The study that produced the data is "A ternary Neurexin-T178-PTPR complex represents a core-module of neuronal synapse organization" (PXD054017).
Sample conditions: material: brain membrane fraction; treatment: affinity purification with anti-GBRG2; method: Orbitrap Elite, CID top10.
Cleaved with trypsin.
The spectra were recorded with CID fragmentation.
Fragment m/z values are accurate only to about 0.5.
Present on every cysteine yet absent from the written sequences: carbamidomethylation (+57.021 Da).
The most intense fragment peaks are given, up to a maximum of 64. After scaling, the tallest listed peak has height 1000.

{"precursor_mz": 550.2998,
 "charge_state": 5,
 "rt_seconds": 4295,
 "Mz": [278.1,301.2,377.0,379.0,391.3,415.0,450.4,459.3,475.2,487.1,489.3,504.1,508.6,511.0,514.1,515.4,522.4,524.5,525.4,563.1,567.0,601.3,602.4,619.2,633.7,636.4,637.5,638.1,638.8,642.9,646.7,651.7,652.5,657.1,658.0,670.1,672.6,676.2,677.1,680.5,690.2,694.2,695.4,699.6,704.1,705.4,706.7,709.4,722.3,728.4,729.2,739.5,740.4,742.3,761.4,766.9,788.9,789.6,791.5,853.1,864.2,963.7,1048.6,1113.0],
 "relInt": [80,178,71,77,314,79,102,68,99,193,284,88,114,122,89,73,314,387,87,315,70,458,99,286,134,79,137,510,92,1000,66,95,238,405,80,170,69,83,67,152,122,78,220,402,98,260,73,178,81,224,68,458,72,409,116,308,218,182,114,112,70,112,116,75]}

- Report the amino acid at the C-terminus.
  Lysine, K.

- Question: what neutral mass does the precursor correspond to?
  2746.463 Da [(m/z − 1.00728) × 5].

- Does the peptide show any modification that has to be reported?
  Modifications to report: none.

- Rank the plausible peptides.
  AKLHDVELHQVAERVEALGQFVMK
Match confidence: very high

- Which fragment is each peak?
  278.1 (y2), 450.4 (b4), 522.4 (b9 2+), 524.5 (y4), 525.4 (y4 M+1), 642.9 (b17 3+), 652.5 (y5), 699.6 (b19 3+), 704.1 (y12 2+), 709.4 (y6), 739.5 (y13 2+), 742.3 (b20 3+), 766.9 (y20 3+), 788.9 (y14 2+), 791.5 (b21 3+), 853.1 (y15 2+), 963.7 (b17 2+), 1048.6 (b19 2+), 1113.0 (b20 2+)

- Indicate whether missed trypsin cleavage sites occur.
  Yes, 2: after K2 and R14.

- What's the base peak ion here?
  The m/z 642.9 peak is b17 3+, meaning the first 17 residues (AKLHDVELHQVAERVEA), charge 3+.